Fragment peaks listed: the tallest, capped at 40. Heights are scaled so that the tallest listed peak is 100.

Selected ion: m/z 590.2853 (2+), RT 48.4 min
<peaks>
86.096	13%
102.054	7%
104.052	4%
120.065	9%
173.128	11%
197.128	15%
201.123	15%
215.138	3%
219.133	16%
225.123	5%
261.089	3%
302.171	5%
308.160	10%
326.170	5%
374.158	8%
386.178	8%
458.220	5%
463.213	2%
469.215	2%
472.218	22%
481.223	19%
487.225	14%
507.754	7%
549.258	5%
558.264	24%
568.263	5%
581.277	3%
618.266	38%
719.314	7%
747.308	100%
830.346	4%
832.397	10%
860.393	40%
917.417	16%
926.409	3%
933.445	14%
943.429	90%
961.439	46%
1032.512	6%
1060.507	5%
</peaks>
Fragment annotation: b6+ (747.308), b8-H2O+ (943.429), b8+ (961.439), b7+ (860.393), b5+ (618.266), b8-H2O++ (472.218), b8++ (481.223), y2+ (219.133), y2-H2O+ (201.123), internal LT-H2O (197.128), a8+ (933.445), b4+ (487.225), imm(L/I) (86.096), a7+ (832.397), y1+ (120.065), b6++ (374.158), b3+ (386.178), a6+ (719.314), y1-H2O+ (102.054), a9+ (1032.512), b9+ (1060.507), y3-H2O+ (302.171), imm(M) (104.052), internal LT (215.138), p-H2O++ (581.277), internal ME (261.089), b4-H2O+ (469.215)
Rank 1: RNDTMELTVT, near certain, 99%
PTMs: none | Formula: C47H82N14O19S | Monoisotopic mass: 1178.5601 Da | Intensity explained: 83% | Protein match: ATP synthase subunit delta, chloroplastic (ATPD, Q9SSS9) | Residues: 65-74 | Protein's organism: Arabidopsis thaliana | Precursor neutral mass: 1178.556 Da | Cleavage: one end was not made by the enzyme

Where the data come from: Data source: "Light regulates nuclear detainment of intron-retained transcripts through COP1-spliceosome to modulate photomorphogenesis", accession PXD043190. Species: Arabidopsis thaliana. Digestion: trypsin. Peptides were fragmented with HCD and the spectra were recorded on Orbitrap Fusion.